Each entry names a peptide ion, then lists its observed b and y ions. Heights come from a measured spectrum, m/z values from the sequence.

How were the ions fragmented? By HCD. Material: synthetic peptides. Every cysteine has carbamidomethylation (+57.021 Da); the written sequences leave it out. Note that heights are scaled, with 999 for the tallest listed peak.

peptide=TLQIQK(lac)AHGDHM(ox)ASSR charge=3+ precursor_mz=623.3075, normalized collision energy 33
m/z = 1284.575 rel_int = 124 assignment = y11+
m/z = 1084.459 rel_int = 325 assignment = y10+
m/z = 1013.422 rel_int = 310 assignment = y9+
m/z = 883.934 rel_int = 81 assignment = y15++
m/z = 876.363 rel_int = 418 assignment = y8+
m/z = 827.392 rel_int = 678 assignment = y14++
m/z = 763.362 rel_int = 999 assignment = y13++
m/z = 706.820 rel_int = 472 assignment = y12++
m/z = 704.314 rel_int = 391 assignment = y6+
m/z = 642.791 rel_int = 444 assignment = y11++
m/z = 567.255 rel_int = 125 assignment = y5+
m/z = 542.733 rel_int = 418 assignment = y10++
m/z = 507.215 rel_int = 382 assignment = y9++
m/z = 438.685 rel_int = 142 assignment = y8++
m/z = 420.220 rel_int = 220 assignment = y4+
m/z = 349.183 rel_int = 106 assignment = y3+
m/z = 343.198 rel_int = 580 assignment = b3+
m/z = 215.139 rel_int = 747 assignment = b2+
m/z = 175.119 rel_int = 245 assignment = y1+

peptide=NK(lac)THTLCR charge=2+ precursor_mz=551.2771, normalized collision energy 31
m/z = 767.405 rel_int = 37 assignment = b6+
m/z = 654.321 rel_int = 66 assignment = b5+
m/z = 553.273 rel_int = 64 assignment = b4+
m/z = 416.214 rel_int = 238 assignment = b3+
m/z = 343.674 rel_int = 999 assignment = y5++
m/z = 335.150 rel_int = 15 assignment = y2+
m/z = 315.166 rel_int = 999 assignment = b2+
m/z = 277.140 rel_int = 11 assignment = b4++
m/z = 175.119 rel_int = 362 assignment = y1+

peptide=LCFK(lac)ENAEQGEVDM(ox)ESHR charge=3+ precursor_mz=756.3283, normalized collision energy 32
m/z = 1646.671 rel_int = 18 assignment = y14+
m/z = 1517.629 rel_int = 44 assignment = y13+
m/z = 1403.586 rel_int = 36 assignment = y12+
m/z = 1332.548 rel_int = 101 assignment = y11+
m/z = 1203.506 rel_int = 219 assignment = y10+
m/z = 1075.447 rel_int = 602 assignment = y9+
m/z = 1046.933 rel_int = 131 assignment = b17++
m/z = 1018.426 rel_int = 131 assignment = y8+
m/z = 997.431 rel_int = 337 assignment = y16++
m/z = 934.888 rel_int = 13 assignment = b15++
m/z = 923.897 rel_int = 466 assignment = y15++
m/z = 889.383 rel_int = 361 assignment = y7+
m/z = 823.839 rel_int = 195 assignment = y14++
m/z = 790.315 rel_int = 386 assignment = y6+
m/z = 759.318 rel_int = 236 assignment = y13++
m/z = 739.335 rel_int = 58 assignment = b12++
m/z = 702.296 rel_int = 86 assignment = y12++
m/z = 675.288 rel_int = 427 assignment = y5+
m/z = 666.778 rel_int = 7 assignment = y11++
m/z = 602.257 rel_int = 60 assignment = y10++
m/z = 538.227 rel_int = 263 assignment = y9++
m/z = 532.740 rel_int = 42 assignment = b8++
m/z = 528.253 rel_int = 200 assignment = y4+
m/z = 445.195 rel_int = 110 assignment = y7++
m/z = 421.190 rel_int = 30 assignment = b3+
m/z = 399.210 rel_int = 538 assignment = y3+
m/z = 395.661 rel_int = 79 assignment = y6++
m/z = 338.148 rel_int = 66 assignment = y5++
m/z = 175.119 rel_int = 999 assignment = y1+

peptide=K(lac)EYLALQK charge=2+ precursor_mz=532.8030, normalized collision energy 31
m/z = 864.483 rel_int = 262 assignment = y7+
m/z = 790.435 rel_int = 49 assignment = b6+
m/z = 735.440 rel_int = 999 assignment = y6+
m/z = 677.350 rel_int = 128 assignment = b5+
m/z = 606.313 rel_int = 102 assignment = b4+
m/z = 572.377 rel_int = 289 assignment = y5+
m/z = 493.229 rel_int = 368 assignment = b3+
m/z = 459.293 rel_int = 454 assignment = y4+
m/z = 388.255 rel_int = 736 assignment = y3+
m/z = 368.224 rel_int = 15 assignment = y6++
m/z = 330.166 rel_int = 490 assignment = b2+
m/z = 275.171 rel_int = 518 assignment = y2+
m/z = 147.113 rel_int = 714 assignment = y1+

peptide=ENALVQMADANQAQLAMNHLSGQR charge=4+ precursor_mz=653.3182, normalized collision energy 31
m/z = 1325.674 rel_int = 19 assignment = y12+
m/z = 1254.637 rel_int = 15 assignment = y11+
m/z = 1154.544 rel_int = 62 assignment = b22++
m/z = 1126.579 rel_int = 90 assignment = y10+
m/z = 1082.517 rel_int = 13 assignment = b20++
m/z = 1013.495 rel_int = 72 assignment = y9+
m/z = 942.457 rel_int = 122 assignment = y8+
m/z = 877.424 rel_int = 224 assignment = y16++
m/z = 857.419 rel_int = 17 assignment = b8+
m/z = 819.910 rel_int = 44 assignment = y15++
m/z = 811.417 rel_int = 303 assignment = y7+
m/z = 784.392 rel_int = 125 assignment = y14++
m/z = 766.048 rel_int = 68 assignment = y21+++
m/z = 728.353 rel_int = 23 assignment = y20+++
m/z = 697.374 rel_int = 131 assignment = y6+
m/z = 663.341 rel_int = 149 assignment = y12++
m/z = 655.341 rel_int = 122 assignment = b6+
m/z = 627.822 rel_int = 71 assignment = y11++
m/z = 563.793 rel_int = 98 assignment = y10++
m/z = 560.315 rel_int = 126 assignment = y5+
m/z = 527.282 rel_int = 113 assignment = b5+
m/z = 507.251 rel_int = 218 assignment = y9++
m/z = 485.249 rel_int = 19 assignment = y13+++
m/z = 447.231 rel_int = 257 assignment = y4+
m/z = 428.214 rel_int = 602 assignment = b4+
m/z = 315.130 rel_int = 195 assignment = b3+
m/z = 244.093 rel_int = 349 assignment = b2+
m/z = 233.130 rel_int = 82 assignment = y6+++
m/z = 175.119 rel_int = 999 assignment = y1+

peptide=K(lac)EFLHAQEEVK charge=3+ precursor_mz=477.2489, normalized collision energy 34
m/z = 1184.558 rel_int = 113 assignment = b9+
m/z = 1055.516 rel_int = 178 assignment = b8+
m/z = 953.505 rel_int = 124 assignment = y8+
m/z = 926.473 rel_int = 124 assignment = b7+
m/z = 840.421 rel_int = 461 assignment = y7+
m/z = 798.414 rel_int = 135 assignment = b6+
m/z = 727.377 rel_int = 172 assignment = b5+
m/z = 703.362 rel_int = 782 assignment = y6+
m/z = 632.325 rel_int = 216 assignment = y5+
m/z = 615.312 rel_int = 304 assignment = y10++
m/z = 590.318 rel_int = 163 assignment = b4+
m/z = 550.790 rel_int = 188 assignment = y9++
m/z = 528.261 rel_int = 241 assignment = b8++
m/z = 504.266 rel_int = 122 assignment = y4+
m/z = 477.234 rel_int = 999 assignment = b3+
m/z = 463.740 rel_int = 228 assignment = b7++
m/z = 420.714 rel_int = 768 assignment = y7++
m/z = 399.711 rel_int = 59 assignment = b6++
m/z = 375.224 rel_int = 71 assignment = y3+
m/z = 364.192 rel_int = 219 assignment = b5++
m/z = 330.166 rel_int = 388 assignment = b2+
m/z = 246.181 rel_int = 704 assignment = y2+
m/z = 147.113 rel_int = 792 assignment = y1+

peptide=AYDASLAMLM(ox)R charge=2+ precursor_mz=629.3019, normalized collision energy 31
m/z = 1023.496 rel_int = 327 assignment = y9+
m/z = 908.469 rel_int = 138 assignment = y8+
m/z = 837.432 rel_int = 403 assignment = y7+
m/z = 823.365 rel_int = 44 assignment = b8+
m/z = 750.400 rel_int = 352 assignment = y6+
m/z = 692.325 rel_int = 24 assignment = b7+
m/z = 637.316 rel_int = 654 assignment = y5+
m/z = 593.783 rel_int = 52 assignment = y10++
m/z = 566.279 rel_int = 237 assignment = y4+
m/z = 435.238 rel_int = 198 assignment = y3+
m/z = 421.172 rel_int = 124 assignment = b4+
m/z = 350.135 rel_int = 999 assignment = b3+
m/z = 322.154 rel_int = 153 assignment = y2+
m/z = 319.162 rel_int = 10 assignment = y5++
m/z = 235.108 rel_int = 630 assignment = b2+
m/z = 175.119 rel_int = 622 assignment = y1+

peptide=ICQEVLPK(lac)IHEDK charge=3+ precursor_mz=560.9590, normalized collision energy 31
m/z = 1279.689 rel_int = 41 assignment = y10+
m/z = 1150.647 rel_int = 75 assignment = y9+
m/z = 1051.578 rel_int = 231 assignment = y8+
m/z = 938.494 rel_int = 999 assignment = y7+
m/z = 841.441 rel_int = 41 assignment = y6+
m/z = 840.428 rel_int = 4 assignment = b7+
m/z = 743.376 rel_int = 14 assignment = b6+
m/z = 704.378 rel_int = 13 assignment = y11++
m/z = 645.847 rel_int = 7 assignment = b10++
m/z = 641.325 rel_int = 142 assignment = y5+
m/z = 575.827 rel_int = 17 assignment = y9++
m/z = 531.223 rel_int = 16 assignment = b4+
m/z = 528.241 rel_int = 229 assignment = y4+
m/z = 526.293 rel_int = 157 assignment = y8++
m/z = 469.751 rel_int = 565 assignment = y7++
m/z = 421.224 rel_int = 26 assignment = y6++
m/z = 391.182 rel_int = 46 assignment = y3+
m/z = 264.624 rel_int = 17 assignment = y4++
m/z = 262.140 rel_int = 131 assignment = y2+
m/z = 147.113 rel_int = 190 assignment = y1+

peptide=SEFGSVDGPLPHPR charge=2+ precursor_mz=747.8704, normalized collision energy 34
m/z = 1278.659 rel_int = 174 assignment = y12+
m/z = 1223.569 rel_int = 72 assignment = b12+
m/z = 1131.591 rel_int = 409 assignment = y11+
m/z = 1074.569 rel_int = 195 assignment = y10+
m/z = 987.537 rel_int = 174 assignment = y9+
m/z = 888.469 rel_int = 615 assignment = y8+
m/z = 773.442 rel_int = 999 assignment = y7+
m/z = 716.420 rel_int = 254 assignment = y6+
m/z = 639.833 rel_int = 110 assignment = y12++
m/z = 566.299 rel_int = 24 assignment = y11++
m/z = 508.204 rel_int = 53 assignment = b5+
m/z = 506.283 rel_int = 510 assignment = y4+
m/z = 494.272 rel_int = 31 assignment = y9++
m/z = 421.172 rel_int = 51 assignment = b4+
m/z = 409.231 rel_int = 56 assignment = y3+
m/z = 364.150 rel_int = 63 assignment = b3+
m/z = 272.172 rel_int = 406 assignment = y2+
m/z = 217.082 rel_int = 420 assignment = b2+
m/z = 175.119 rel_int = 365 assignment = y1+

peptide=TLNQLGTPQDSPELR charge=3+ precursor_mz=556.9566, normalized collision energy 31
m/z = 1212.622 rel_int = 45 assignment = y11+
m/z = 1068.532 rel_int = 9 assignment = b10+
m/z = 1042.516 rel_int = 5 assignment = y9+
m/z = 953.505 rel_int = 23 assignment = b9+
m/z = 941.469 rel_int = 574 assignment = y8+
m/z = 844.416 rel_int = 160 assignment = y7+
m/z = 784.407 rel_int = 37 assignment = y14++
m/z = 716.357 rel_int = 386 assignment = y6+
m/z = 627.346 rel_int = 13 assignment = b6+
m/z = 601.330 rel_int = 463 assignment = y5+
m/z = 570.325 rel_int = 50 assignment = b5+
m/z = 514.298 rel_int = 313 assignment = y4+
m/z = 471.238 rel_int = 609 assignment = y8++
m/z = 457.241 rel_int = 262 assignment = b4+
m/z = 422.712 rel_int = 69 assignment = y7++
m/z = 417.246 rel_int = 80 assignment = y3+
m/z = 329.182 rel_int = 126 assignment = b3+
m/z = 288.203 rel_int = 336 assignment = y2+
m/z = 257.653 rel_int = 76 assignment = y4++
m/z = 215.139 rel_int = 515 assignment = b2+
m/z = 175.119 rel_int = 999 assignment = y1+

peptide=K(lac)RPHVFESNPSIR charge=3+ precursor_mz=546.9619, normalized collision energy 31
m/z = 1167.591 rel_int = 20 assignment = b9+
m/z = 1048.542 rel_int = 62 assignment = y9+
m/z = 966.516 rel_int = 30 assignment = b7+
m/z = 949.474 rel_int = 635 assignment = y8+
m/z = 837.473 rel_int = 16 assignment = b6+
m/z = 802.405 rel_int = 480 assignment = y7+
m/z = 732.883 rel_int = 7 assignment = b12++
m/z = 719.881 rel_int = 5 assignment = y12++
m/z = 690.405 rel_int = 263 assignment = b5+
m/z = 673.363 rel_int = 540 assignment = y6+
m/z = 641.831 rel_int = 18 assignment = y11++
m/z = 591.336 rel_int = 999 assignment = b4+
m/z = 586.331 rel_int = 218 assignment = y5+
m/z = 584.299 rel_int = 103 assignment = b9++
m/z = 527.277 rel_int = 157 assignment = b8++
m/z = 483.761 rel_int = 268 assignment = b7++
m/z = 475.241 rel_int = 48 assignment = y8++
m/z = 472.288 rel_int = 509 assignment = y4+
m/z = 454.277 rel_int = 35 assignment = b3+
m/z = 419.240 rel_int = 206 assignment = b6++
m/z = 375.235 rel_int = 92 assignment = y3+
m/z = 357.224 rel_int = 171 assignment = b2+
m/z = 345.706 rel_int = 546 assignment = b5++
m/z = 337.185 rel_int = 24 assignment = y6++
m/z = 296.172 rel_int = 932 assignment = b4++
m/z = 293.669 rel_int = 14 assignment = y5++
m/z = 288.203 rel_int = 82 assignment = y2+
m/z = 236.648 rel_int = 160 assignment = y4++
m/z = 179.116 rel_int = 3 assignment = b2++
m/z = 175.119 rel_int = 305 assignment = y1+